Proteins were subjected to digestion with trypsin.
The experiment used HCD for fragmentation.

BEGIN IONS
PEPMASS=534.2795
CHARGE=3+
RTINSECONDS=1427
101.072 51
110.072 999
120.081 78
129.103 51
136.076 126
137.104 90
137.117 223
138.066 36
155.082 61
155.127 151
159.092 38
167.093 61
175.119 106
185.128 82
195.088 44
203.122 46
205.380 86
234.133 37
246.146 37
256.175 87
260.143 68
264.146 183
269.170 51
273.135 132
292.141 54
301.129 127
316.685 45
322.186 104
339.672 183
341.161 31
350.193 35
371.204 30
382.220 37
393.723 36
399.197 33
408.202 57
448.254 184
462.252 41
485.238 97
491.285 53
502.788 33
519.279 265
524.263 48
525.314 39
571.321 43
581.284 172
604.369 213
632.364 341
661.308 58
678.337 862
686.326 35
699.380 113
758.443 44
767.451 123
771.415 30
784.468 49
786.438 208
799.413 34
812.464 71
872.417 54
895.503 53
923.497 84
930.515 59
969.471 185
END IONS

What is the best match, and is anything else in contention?
1. RPQHLPGHPGWYR (firm, 99%)

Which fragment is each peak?
101.072 [imm. Q], 110.072 [imm. H], 136.076 [imm. Y], 155.082 [int(PG)], 159.092 [imm. W], 167.093 [int(GH-CO)], 175.119 [y1], 195.088 [int(GH)], 260.143 [b4 2+], 292.141 [int(PGH)], 316.685 [b5 2+], 339.672 [y5 2+], 341.161 [int(PGW)], 382.220 [b3], 393.723 [b7 2+], 408.202 [y6 2+], 462.252 [b8 2+], 485.238 [y8 2+], 491.285 [a4], 519.279 [b4], 524.263 [y3], 581.284 [y4], 604.369 [a5], 632.364 [b5], 661.308 [y5-NH3], 678.337 [y5], 758.443 [a7], 786.438 [b7], 872.417 [y7], 895.503 [a8], 923.497 [b8], 969.471 [y8]

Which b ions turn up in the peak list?
b3, b4, b5, b7 and b8.

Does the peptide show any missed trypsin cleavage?
Zero.

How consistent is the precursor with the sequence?
theoretical_mz=534.2796; error=-0.3 ppm.